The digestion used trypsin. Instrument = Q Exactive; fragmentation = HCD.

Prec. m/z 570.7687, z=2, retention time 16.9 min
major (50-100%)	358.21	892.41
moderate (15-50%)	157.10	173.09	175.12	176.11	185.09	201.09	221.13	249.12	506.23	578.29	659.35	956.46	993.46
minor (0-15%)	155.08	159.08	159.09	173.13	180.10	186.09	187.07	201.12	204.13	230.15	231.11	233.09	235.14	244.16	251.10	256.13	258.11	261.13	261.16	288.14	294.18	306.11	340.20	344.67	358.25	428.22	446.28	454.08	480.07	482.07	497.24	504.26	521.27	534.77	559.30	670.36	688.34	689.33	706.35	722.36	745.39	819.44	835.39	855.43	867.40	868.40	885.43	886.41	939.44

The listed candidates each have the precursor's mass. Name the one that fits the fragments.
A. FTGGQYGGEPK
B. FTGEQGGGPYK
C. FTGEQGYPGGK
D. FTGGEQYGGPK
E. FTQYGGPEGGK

Candidate C: FTGEQGYPGGK. The b and y ion matches total 6 for A, 8 for B, 11 for C, 8 for D and 6 for E.

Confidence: very strong, 99%
What each peak is: {"int. PG": 155.08, "int. TG": 159.08, "int. GE": 187.07, "y2+": 204.13, "a2+": 221.13, "b2-H2O+": 231.11, "b2+": 249.12, "int. EQ": 258.11, "y3+": 261.16, "b3-H2O+": 288.14, "y4-H2O+": 340.20, "y4+": 358.21, "y10++": 497.24, "y5+": 521.27, "y6+": 578.29, "y7-NH3+": 689.33, "y7+": 706.35, "y8+": 835.39, "y9+": 892.41, "y10+": 993.46}